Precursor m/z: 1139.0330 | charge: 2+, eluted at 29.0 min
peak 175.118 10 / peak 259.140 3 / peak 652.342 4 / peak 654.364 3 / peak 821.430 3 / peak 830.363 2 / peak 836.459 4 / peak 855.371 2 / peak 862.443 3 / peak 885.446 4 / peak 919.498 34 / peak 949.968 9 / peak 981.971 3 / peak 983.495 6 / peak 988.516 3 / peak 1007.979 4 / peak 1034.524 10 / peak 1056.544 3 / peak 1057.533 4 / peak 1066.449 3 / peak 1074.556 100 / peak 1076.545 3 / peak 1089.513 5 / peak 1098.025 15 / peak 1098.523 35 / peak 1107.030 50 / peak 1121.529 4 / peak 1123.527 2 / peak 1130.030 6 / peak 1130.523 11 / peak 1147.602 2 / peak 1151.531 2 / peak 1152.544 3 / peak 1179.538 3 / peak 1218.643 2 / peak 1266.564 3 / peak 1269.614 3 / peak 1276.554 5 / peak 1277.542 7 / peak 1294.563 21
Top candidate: QADEEREHALDM[+15.9949]ANYLVTR [90%]
Mods: oxidation on M12 | Precursor mass error: +1.0 ppm | Precursor neutral mass: 2276.051 Da
Peak annotations: 175.118 y1, 836.459 y7, 983.495 y8, 1098.523 y9, 981.971 y16++, 1066.449 b9, 1179.538 b10, 1294.563 b11, 259.140 y2-NH3, 919.498 y8-CH4SO, 1034.524 y9-CH4SO, 1147.602 y10-CH4SO, 1218.643 y11-CH4SO, 949.968 y16-CH4SO++, 1276.554 b11-H2O, 1277.542 b11-NH3, 1266.564 a11, 1107.030 prec-CH4SO++, 1130.030 prec-H2O++, 1130.523 prec-NH3++

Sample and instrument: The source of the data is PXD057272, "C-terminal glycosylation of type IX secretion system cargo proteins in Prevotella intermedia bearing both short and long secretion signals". The sample comes from Prevotella intermedia ATCC 25611 = DSM 20706. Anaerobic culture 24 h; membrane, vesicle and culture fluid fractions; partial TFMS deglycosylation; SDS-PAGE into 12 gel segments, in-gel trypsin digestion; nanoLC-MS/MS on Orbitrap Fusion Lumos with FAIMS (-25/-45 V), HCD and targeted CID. Conditions of this sample: strain: ATCC 25611; medium: brain-heart infusion and tryptic soy broth with hemin, vitamin K and cysteine; time: 24 h growth. Cleavage enzyme: trypsin. Instrument used: Orbitrap Fusion Lumos.